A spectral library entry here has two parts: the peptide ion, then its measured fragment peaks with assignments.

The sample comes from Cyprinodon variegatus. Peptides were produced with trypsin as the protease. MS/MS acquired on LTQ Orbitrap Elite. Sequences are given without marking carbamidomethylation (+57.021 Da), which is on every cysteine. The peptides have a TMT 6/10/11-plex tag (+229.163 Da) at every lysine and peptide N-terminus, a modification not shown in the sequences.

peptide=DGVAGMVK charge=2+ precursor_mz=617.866
110.071	2	?
173.150	3	?
175.119	2	?
186.153	5	?
188.159	2	?
221.160	2	?
230.170	35	cleaved tag
251.248	55	?
253.242	60	?
255.248	100	?
255.261	47	?
257.255	48	?
257.267	26	?
261.269	22	?
273.212	5	?
320.228	2	?
345.197	12	b1
374.223	5	a2
376.276	17	y1
400.276	2	?
402.219	13	b2
473.292	17	a3
475.344	7	y2
501.287	14	b3
559.366	2	?
572.324	11	b4
606.384	4	y3
629.345	18	b5
663.405	11	y4
732.390	10	a6
734.443	12	y5
760.385	16	b6
859.454	5	b7
877.464	2	?
890.532	7	y7
1005.559	5	?
1076.596	3	?
1077.595	10	?
1079.606	27	?
1234.722	39	precursor
Certainty: high